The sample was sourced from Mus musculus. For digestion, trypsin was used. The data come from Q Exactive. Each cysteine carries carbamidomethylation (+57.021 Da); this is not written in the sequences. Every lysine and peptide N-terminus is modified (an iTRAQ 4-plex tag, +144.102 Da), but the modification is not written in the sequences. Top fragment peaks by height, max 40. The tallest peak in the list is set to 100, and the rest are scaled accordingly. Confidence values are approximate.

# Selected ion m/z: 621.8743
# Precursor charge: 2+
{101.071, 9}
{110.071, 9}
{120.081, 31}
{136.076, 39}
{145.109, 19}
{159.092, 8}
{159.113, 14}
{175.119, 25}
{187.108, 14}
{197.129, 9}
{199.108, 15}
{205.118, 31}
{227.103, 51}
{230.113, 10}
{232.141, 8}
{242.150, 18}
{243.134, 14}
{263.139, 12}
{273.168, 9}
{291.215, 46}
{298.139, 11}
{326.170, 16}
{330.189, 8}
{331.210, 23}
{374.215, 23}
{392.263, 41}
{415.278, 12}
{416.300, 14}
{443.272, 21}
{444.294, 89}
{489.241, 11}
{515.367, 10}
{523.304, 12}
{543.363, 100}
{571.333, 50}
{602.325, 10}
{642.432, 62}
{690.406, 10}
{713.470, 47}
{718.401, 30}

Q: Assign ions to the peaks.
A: 205.12 [y2 +SV]; 232.14 [b1 +S]; 331.21 [b2 +V]; 444.29 [b3 +L]; 543.36 [b4 +V]; 642.43 [b5 +V]; 713.47 [b6 +A]; 187.11 [y2-H2O]; 416.30 [a3]; 515.37 [a4]; 298.14 [int(APE)]; 326.17 [int(PEV)]; 145.11 [cleaved tag]

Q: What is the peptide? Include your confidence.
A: SVLVVAPEVSV, very high, 99%

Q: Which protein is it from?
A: Protein 4.2 (Epb42, P49222), residues 681 to 691.